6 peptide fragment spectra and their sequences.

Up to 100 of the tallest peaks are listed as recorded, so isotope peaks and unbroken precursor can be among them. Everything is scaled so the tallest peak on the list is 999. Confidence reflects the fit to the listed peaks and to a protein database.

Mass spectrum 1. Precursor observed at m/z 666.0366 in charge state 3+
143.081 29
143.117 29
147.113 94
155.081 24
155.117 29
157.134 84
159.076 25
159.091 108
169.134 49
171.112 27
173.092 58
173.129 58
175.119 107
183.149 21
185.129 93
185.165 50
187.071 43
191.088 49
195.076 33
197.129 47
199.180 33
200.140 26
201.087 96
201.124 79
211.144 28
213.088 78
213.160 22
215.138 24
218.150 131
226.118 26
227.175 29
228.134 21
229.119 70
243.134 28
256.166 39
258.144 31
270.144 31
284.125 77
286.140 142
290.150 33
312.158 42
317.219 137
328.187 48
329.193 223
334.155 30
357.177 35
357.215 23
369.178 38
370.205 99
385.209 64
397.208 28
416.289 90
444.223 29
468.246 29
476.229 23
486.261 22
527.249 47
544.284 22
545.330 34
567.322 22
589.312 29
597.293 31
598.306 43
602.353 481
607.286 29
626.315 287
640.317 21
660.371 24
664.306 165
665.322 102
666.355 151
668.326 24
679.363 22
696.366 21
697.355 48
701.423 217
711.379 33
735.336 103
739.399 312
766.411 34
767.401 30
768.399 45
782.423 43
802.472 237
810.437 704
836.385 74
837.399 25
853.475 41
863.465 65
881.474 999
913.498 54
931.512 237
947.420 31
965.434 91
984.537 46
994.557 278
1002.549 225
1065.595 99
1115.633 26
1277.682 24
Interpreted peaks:
147.113,y1 +K
218.150,y2 +A
317.219,y3 +V
416.289,y4 +V
545.330,y5 +E
602.353,y6 +G
701.423,y7 +V
802.472,y8 +T
931.512,y9 +E
1002.549,y10 +A
1115.633,y11 +L
155.117,b1 +(+26)-K
270.144,b2 +D
527.249,b5 +ADA
626.315,b6 +V
739.399,b7 +L
370.205,b7++
810.437,b8 +A
881.474,b9 +A
994.557,b10 +L
1065.595,b11 +A
200.140,y2-H2O
201.124,y2-NH3
913.498,y9-H2O
984.537,y10-H2O
397.208,b8-NH3++
863.465,b9-H2O
589.312,b12-NH3++
1277.682,b13-H2O
853.475,a9
143.081,internal AA
143.117,internal AV-CO
157.134,internal LA-CO
159.076,internal DA-CO
171.112,internal AV
173.092,internal AE-CO
185.129,internal LA
185.165,internal VL-CO
187.071,internal DA
201.087,internal AE
213.160,internal VL
229.119,internal EV
256.166,internal LAA
258.144,internal TVG
286.140,internal DAV
328.187,internal EVV
357.177,internal ADAV
385.209,internal ALAE
Top candidate: (+26)-KDADAVLAALAETVGEVVAK
How sure: 85%
Could also be: none
Precursor mass error: -0.4 ppm; Bonds covered: 17 of 19; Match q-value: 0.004

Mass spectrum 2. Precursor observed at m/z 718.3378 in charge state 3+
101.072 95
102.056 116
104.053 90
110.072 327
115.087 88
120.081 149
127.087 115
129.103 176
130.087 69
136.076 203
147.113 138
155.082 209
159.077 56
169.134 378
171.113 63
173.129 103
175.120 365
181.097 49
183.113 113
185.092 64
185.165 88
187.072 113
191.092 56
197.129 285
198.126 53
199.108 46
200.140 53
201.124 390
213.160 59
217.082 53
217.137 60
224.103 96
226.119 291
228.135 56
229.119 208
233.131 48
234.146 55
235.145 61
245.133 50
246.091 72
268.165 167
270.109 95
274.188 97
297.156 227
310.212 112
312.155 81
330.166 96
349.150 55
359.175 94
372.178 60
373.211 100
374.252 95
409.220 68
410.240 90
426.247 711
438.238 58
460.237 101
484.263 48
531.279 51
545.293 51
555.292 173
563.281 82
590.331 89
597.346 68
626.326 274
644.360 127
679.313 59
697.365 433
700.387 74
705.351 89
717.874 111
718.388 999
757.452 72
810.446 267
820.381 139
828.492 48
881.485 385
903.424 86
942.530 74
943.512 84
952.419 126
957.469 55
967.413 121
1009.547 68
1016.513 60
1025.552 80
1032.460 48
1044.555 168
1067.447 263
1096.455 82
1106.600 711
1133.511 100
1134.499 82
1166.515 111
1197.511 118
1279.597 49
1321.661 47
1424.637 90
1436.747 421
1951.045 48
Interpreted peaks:
175.120,y1 +R
374.252,y3 +AK
590.331,y5 +TD
705.351,y6 +D
820.381,y7 +D
967.413,y8 +M(ox)
1096.455,y9 +E
1197.511,y10 +T
1424.637,y12 +NL
187.072,b2 +EG
903.424,y8-CH4SO
1032.460,y9-CH4SO
1133.511,y10-CH4SO
270.109,b3-H2O
102.056,a1
159.077,a2
104.053,Imm-M
Top candidate: EGTPVIMNLTEM(ox)DDTDAKR at M+1
How sure: 90%
Could also be: none
Bonds covered: 10 of 18; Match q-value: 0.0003

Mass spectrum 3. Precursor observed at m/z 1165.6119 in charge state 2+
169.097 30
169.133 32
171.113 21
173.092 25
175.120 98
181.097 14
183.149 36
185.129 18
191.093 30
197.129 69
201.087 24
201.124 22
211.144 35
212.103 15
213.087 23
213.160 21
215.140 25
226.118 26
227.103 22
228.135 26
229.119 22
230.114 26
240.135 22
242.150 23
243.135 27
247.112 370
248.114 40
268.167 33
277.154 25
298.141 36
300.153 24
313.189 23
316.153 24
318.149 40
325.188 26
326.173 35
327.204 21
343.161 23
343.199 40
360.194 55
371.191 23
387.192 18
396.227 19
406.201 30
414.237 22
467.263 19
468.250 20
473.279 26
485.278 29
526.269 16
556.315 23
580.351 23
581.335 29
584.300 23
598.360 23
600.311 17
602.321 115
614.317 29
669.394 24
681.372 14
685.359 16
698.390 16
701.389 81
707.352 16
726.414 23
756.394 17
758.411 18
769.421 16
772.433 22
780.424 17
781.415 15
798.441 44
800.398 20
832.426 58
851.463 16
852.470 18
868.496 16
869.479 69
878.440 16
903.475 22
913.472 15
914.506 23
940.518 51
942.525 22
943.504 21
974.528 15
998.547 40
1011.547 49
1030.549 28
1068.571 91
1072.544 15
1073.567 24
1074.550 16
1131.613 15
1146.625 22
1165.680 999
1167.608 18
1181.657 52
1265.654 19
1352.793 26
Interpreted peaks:
247.112,y2 +PM
318.149,y3 +A
230.114,b2 +TQ
343.199,b3 +L
414.237,b4 +A
485.278,b5 +A
598.360,b6 +L
669.394,b7 +A
798.441,b8 +E
869.479,b9 +A
940.518,b10 +A
1011.547,b11 +A
1068.571,b12 +G
1181.657,b13 +L
212.103,b2-H2O
213.087,b2-NH3
325.188,b3-H2O
326.173,b3-NH3
396.227,b4-H2O
467.263,b5-H2O
468.250,b5-NH3
580.351,b6-H2O
581.335,b6-NH3
780.424,b8-H2O
781.415,b8-NH3
851.463,b9-H2O
242.150,internal AGL
268.167,internal GLP
313.189,internal QLA
327.204,internal AALA
343.161,internal AEAA
360.194,internal PVY
406.201,internal YLE
473.279,internal LPVY
602.321,internal PVYLE
701.389,internal PVYLEV
248.114,y2 M+1
Top candidate: TQLAALAEAAAGLPVYLEVMAPM
How sure: 99%
Could also be: none
Precursor mass error: +1.3 ppm; Bonds covered: 14 of 22; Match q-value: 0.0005

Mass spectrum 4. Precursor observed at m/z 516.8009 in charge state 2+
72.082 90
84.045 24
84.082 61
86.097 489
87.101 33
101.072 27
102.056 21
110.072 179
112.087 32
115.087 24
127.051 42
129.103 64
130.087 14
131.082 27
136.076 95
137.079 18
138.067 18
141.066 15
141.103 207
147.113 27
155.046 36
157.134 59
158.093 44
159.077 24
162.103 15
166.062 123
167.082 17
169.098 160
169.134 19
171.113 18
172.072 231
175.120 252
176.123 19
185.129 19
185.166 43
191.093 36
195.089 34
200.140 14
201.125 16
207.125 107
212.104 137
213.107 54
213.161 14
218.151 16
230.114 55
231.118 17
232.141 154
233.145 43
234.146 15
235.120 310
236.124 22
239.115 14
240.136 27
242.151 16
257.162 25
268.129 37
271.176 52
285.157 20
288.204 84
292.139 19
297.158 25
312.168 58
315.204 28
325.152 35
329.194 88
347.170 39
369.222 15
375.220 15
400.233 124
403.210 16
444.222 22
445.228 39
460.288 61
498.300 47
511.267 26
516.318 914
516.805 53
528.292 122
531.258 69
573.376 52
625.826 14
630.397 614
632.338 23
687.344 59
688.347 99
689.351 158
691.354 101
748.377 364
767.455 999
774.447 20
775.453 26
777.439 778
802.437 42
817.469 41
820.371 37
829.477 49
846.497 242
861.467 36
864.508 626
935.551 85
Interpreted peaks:
175.120,y1 +R
460.288,y4 +ALT
573.376,y5 +L
630.397,y6 +G
767.455,y7 +H
864.508,y8 +P
935.551,y9 +A
169.098,b2 +PA
403.210,b4 +PH
158.093,y1-NH3
846.497,y8-H2O
141.103,a2
516.805,p++
157.134,internal LA-CO
171.113,internal GL
185.129,internal LA
195.089,internal HG
207.125,internal PH-CO
235.120,internal PH
242.151,internal GLA
86.097,Imm-L/I
110.072,Imm-H
112.087,Imm-R-NH3
87.101,Imm-L/I M+1
176.123,y1 M+1
236.124,internal PH M+1
Top candidate: PAPHGLALTR
How sure: 95%
Could also be: none
Precursor mass error: -0.4 ppm; Bonds covered: 7 of 9; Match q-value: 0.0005

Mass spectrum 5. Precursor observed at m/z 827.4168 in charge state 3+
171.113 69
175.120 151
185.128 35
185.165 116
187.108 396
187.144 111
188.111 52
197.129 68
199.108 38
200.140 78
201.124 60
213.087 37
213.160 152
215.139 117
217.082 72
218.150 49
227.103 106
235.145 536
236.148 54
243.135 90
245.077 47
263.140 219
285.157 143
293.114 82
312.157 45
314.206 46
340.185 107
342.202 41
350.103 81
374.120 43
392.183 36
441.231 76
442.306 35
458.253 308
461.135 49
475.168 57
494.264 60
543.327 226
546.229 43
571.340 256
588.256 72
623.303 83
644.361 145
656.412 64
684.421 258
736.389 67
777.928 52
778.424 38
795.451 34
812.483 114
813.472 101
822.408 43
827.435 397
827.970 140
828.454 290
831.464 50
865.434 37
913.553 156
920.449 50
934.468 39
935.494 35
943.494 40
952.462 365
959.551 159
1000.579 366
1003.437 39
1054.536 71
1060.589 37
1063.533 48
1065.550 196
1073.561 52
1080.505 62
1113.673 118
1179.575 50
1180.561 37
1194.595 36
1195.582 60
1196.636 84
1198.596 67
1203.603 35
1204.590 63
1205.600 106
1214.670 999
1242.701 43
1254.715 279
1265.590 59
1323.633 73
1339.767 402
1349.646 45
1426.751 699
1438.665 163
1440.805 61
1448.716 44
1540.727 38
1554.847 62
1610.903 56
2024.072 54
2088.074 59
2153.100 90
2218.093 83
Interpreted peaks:
175.120,y1 +R
458.253,y3 +PW
571.340,y4 +L
684.421,y5 +I
812.483,y6 +Q
959.551,y7 +F
1060.589,y8 +T
1214.670,y10 +PG
1426.751,y12 +PD
1554.847,y13 +K
777.928,y13++
2088.074,y18
263.140,b2 +VY
392.183,b3 +E
441.231,y3-NH3
795.451,y6-NH3
2024.072,y18-CH4SO
2153.100,y19-CH4SO
235.145,a2
350.103,internal SDM(ox)
236.148,a2 M+1
778.424,y13++ M+1
Top candidate: VYESDM(ox)IAKPDPGTFQILPWR at M+1
How sure: 99%
Could also be: none
Bonds covered: 12 of 20; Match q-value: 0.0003

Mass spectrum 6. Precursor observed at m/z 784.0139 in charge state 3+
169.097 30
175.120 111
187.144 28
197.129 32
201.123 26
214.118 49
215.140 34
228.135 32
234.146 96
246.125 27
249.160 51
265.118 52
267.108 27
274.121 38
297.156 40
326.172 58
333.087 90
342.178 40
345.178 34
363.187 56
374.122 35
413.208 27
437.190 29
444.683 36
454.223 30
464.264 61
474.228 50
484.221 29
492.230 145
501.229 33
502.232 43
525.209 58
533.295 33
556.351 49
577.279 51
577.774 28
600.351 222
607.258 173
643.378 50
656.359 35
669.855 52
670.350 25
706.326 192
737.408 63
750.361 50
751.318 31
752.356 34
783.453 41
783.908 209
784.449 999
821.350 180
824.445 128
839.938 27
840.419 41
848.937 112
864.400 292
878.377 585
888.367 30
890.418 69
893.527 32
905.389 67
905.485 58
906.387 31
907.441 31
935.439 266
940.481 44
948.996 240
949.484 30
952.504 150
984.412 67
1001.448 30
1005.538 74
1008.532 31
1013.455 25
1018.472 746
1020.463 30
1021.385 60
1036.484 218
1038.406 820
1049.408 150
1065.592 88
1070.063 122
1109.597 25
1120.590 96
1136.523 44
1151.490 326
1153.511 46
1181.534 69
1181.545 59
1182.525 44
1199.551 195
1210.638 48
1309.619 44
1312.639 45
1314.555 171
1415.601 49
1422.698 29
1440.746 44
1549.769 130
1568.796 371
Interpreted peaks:
234.146,y2 +SK
363.187,y3 +E
492.230,y4 +E
607.258,y5 +D
706.326,y6 +V
821.350,y7 +D
878.377,y8 +G
1038.406,y9 +C(cam)
1151.490,y10 +L
1314.555,y11 +Y
1415.601,y12 +T
228.135,b3 +IGG
464.264,b5 +VH
750.361,b8 +GDN
864.400,b9 +N
935.439,b10 +A
1036.484,b11 +T
1199.551,b12 +Y
1312.639,b13 +L
345.178,y3-H2O
474.228,y4-H2O
1021.385,y9-NH3
1018.472,b11-H2O
1181.534,b12-H2O
907.441,a10
214.118,internal GGV
265.118,internal TY
274.121,internal LC(cam)
333.087,internal C(cam)GD
374.122,internal DEE
437.190,internal YLC(cam)
Top candidate: IGGVHGDNNATYLC(cam)GDVDEESK
How sure: 99%
Could also be: none
Precursor mass error: +0.8 ppm; Bonds covered: 15 of 21; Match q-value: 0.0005

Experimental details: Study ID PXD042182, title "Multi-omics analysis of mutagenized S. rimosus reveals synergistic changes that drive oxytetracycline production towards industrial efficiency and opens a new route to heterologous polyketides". Source organism: Streptomyces rimosus subsp. rimosus. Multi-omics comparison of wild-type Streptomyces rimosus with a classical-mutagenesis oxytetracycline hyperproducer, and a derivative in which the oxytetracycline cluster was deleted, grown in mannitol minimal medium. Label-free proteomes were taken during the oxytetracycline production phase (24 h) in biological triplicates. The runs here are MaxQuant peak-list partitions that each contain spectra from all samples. Peptides were generated by digestion with trypsin. Data were collected on Q Exactive HF. Fragment m/z values are singly charged equivalents where a charge could be assigned, and as recorded otherwise.